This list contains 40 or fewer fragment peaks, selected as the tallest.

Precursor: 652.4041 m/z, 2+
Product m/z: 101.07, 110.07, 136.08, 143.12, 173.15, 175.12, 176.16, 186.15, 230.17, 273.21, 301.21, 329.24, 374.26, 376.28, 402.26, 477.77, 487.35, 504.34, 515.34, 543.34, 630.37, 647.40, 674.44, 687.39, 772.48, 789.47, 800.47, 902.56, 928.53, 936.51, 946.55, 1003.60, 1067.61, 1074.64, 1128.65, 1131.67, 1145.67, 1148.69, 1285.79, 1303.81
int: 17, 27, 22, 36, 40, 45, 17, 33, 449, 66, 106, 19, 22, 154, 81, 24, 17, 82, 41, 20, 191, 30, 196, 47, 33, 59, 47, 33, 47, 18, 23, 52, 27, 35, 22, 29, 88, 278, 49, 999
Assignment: [+229.1629]-ATLDGLQK[+229.1629] (99%)
Mods: a TMT 6/10/11-plex tag on the N-terminus and a TMT 6/10/11-plex tag on K8 | Precursor mass error: +1.8 ppm | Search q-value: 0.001 | Order taken from the database: none
Peak labels:
* 376.28 = y1
* 504.34 = y2
* 674.44 = y4
* 789.47 = y5
* 902.56 = y6
* 1003.60 = y7
* 301.21 = b1
* 402.26 = b2
* 515.34 = b3
* 630.37 = b4
* 687.39 = b5
* 800.47 = b6
* 928.53 = b7
* 273.21 = a1
* 374.26 = a2
* 487.35 = a3
* 772.48 = a6
* 1303.81 = parent
* 101.07 = Q immonium
* 230.17 = tag ion

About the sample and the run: Sample organism: Cupriavidus necator H16. The sample: strain: H16; material: cells. Protein digestion was performed with trypsin. Spectra from Q Exactive. Fragment peaks have been charge-reduced to 1+ wherever their charge could be determined.